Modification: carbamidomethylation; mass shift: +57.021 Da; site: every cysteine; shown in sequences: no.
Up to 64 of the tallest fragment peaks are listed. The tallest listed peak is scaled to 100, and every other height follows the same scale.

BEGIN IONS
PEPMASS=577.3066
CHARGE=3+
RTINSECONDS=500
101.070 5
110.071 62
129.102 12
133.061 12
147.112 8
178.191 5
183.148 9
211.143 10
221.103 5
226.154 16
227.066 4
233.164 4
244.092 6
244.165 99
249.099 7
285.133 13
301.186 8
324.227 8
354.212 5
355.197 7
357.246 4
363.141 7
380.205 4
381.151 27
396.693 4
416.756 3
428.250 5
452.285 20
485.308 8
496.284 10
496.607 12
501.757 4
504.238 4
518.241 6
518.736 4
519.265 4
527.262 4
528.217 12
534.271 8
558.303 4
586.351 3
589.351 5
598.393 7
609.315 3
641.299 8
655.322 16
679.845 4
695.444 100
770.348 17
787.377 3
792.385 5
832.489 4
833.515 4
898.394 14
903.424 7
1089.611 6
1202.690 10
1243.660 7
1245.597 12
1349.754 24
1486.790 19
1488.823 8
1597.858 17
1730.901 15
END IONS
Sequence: DQHFLEQHPLLQPK (confidence 99%)
Modified residues: none | Molecular formula: C79H120N22O22 | Mass error: +1.9 ppm | Bond coverage: 12 of 13 | Order taken from the database: D1-Q2
Ion assignments: 101.070 [imm Q]; 110.071 [imm H]; 129.102 [y1-18]; 147.112 [y1]; 183.148 [int. PL-28]; 211.143 [int. PL]; 226.154 [y2-18]; 227.066 [b2-17]; 244.092 [b2]; 244.165 [y2]; 285.133 [int. HF]; 324.227 [int. PLL]; 354.212 [y3-18]; 355.197 [y3-17]; 363.141 [b3-18]; 381.151 [b3]; 416.756 [y7(2+)]; 452.285 [int. PLLQ]; 485.308 [y4]; 518.241 [b8(2+)]; 527.262 [int. HFLE]; 528.217 [b4]; 598.393 [y5]; 641.299 [b5]; 679.845 [b11(2+)]; 695.444 [y6]; 770.348 [b6]; 832.489 [y7]; 898.394 [b7]; 1089.611 [y9]; 1202.690 [y10]; 1245.597 [b10]; 1349.754 [y11]; 1486.790 [y12]; 1597.858 [y13-17]

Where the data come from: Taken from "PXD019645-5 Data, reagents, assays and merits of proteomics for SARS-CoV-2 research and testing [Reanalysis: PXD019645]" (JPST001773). Deep-scale proteomes of cell line models used in SARS-CoV-2 research (Calu-3, Caco-2, ACE2-transfected A549, Vero E6) and proteome changes upon viral infection of Vero E6 cells, reanalysed here. The proteins underwent trypsin digestion. Recorded on Orbitrap Fusion Lumos.